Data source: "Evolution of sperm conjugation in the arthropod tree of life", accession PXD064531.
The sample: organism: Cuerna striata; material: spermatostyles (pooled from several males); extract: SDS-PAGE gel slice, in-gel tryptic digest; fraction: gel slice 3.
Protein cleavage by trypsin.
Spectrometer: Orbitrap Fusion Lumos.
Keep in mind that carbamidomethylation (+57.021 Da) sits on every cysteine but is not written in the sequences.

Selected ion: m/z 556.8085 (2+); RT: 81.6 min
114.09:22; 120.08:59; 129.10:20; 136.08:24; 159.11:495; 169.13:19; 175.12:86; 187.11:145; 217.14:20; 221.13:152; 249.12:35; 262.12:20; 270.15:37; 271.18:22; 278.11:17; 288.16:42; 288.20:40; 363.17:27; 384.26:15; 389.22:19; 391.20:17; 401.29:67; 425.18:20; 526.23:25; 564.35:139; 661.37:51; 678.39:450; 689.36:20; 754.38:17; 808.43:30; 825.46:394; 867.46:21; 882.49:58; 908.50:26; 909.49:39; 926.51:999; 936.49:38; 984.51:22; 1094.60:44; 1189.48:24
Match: SVTFNYLLR
Match confidence: confident, 99%
Modifications: none | Chemical formula: C52H81N13O14 | Precursor mass error: -0.1 ppm | Explained intensity: 91% | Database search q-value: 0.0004 | From protein: Peptidase S1 domain-containing protein (g.11980, A0A1B6F8I6) | Residues: 405-413 | Observed mass: 1111.602 Da
Assigned peaks:
175.12: y1
288.20: y2
401.29: y3
564.35: y4
678.39: y5
825.46: y6
926.51: y7
187.11: b2
288.16: b3
271.18: y2-17
384.26: y3-17
661.37: y5-17
808.43: y6-17
908.50: y7-18
909.49: y7-17
270.15: b3-18
159.11: a2
221.13: internal TF-28
249.12: internal TF
262.12: internal FN
278.11: internal NY
363.17: internal TFN
391.20: internal NYL
425.18: internal FNY
526.23: internal TFNY
120.08: immonium F
136.08: immonium Y